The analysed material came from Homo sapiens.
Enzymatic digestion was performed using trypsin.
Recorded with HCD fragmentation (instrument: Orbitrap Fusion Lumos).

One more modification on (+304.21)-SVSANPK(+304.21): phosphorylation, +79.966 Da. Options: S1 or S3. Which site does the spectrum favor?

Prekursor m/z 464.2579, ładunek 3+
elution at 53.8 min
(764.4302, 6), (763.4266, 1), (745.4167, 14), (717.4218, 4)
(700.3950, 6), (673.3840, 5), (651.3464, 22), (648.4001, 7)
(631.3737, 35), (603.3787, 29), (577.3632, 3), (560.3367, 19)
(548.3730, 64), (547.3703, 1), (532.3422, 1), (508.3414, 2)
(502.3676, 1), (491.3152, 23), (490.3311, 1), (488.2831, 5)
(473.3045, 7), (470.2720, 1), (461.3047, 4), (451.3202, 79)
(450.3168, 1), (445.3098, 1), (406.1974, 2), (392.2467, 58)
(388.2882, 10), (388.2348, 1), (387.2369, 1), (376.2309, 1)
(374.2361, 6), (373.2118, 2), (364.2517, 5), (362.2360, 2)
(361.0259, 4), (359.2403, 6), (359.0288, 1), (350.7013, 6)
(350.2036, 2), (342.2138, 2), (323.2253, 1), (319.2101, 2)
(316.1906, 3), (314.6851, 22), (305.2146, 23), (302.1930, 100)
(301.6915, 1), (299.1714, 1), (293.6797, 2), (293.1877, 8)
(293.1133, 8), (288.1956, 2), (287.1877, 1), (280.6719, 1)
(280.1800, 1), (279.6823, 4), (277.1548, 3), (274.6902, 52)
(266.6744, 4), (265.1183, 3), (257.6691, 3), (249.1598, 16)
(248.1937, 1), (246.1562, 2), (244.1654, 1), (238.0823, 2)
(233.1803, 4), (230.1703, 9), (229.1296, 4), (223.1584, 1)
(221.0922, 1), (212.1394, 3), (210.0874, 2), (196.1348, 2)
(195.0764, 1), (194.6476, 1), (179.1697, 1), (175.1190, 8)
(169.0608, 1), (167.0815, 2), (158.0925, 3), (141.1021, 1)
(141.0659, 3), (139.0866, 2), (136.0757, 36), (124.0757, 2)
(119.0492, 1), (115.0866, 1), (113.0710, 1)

S3 carries the modification: (+304.21)-SVS(+79.97)ANPK(+304.21). What is seen for b1 at 392.2467 and b2 at 491.3152 fits S3 and does not fit S1.

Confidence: very high
Peak labels: y2^2 274.6902 | cleaved tag 305.2146 | a1 364.2517 | b1 392.2467 | y1 451.3202 | b2-18 473.3045 | b2 491.3152 | y2 548.3730 | b3-98 560.3367 | b4-98 631.3737 | b5-98 745.4167